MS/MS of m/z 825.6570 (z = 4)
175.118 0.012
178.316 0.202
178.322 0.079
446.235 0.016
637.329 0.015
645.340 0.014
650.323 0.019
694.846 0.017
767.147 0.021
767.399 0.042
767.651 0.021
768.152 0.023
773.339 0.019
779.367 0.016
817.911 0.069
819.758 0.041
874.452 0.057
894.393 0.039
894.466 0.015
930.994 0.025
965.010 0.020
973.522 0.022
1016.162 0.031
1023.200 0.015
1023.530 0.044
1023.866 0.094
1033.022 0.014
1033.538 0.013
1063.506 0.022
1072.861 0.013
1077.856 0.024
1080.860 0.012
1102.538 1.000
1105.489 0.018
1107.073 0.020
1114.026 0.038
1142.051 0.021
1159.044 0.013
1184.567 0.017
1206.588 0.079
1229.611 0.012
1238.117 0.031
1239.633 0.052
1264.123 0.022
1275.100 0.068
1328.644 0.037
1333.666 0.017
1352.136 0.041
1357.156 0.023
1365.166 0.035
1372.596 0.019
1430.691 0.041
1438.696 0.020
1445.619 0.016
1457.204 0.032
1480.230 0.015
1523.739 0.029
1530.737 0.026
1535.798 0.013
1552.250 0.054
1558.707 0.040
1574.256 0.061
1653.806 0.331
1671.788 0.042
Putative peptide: SDSDITHSPMFHQVEGLLVDRDINFADLK
How sure: 90%
Next best: n/a
Monoisotopic mass: 3298.5928 Da | Error: +1.8 ppm | Explained intensity: 8% | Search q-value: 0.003 | Residues whose order the peaks leave open: S1-T6, P9-M10, Q13-L18, D20-K29
Peak annotations:
m/z 645.340: z11(2+)
m/z 773.339: c7
m/z 819.758: y21(3+)
m/z 894.466: y23(3+)
m/z 965.010: z17(2+)
m/z 1033.022: y18-17(2+)
m/z 1033.538: z18(2+)
m/z 1107.073: z19(2+)
m/z 1206.588: y10
m/z 1264.123: y22-17(2+)
m/z 1372.596: c12

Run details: Experimental condition: organism: Homo sapiens; method: Orbitrap Fusion Lumos, trypsin digest, EThcD. Peptides were produced with trypsin as the protease. Tandem mass spectra were obtained by EThcD.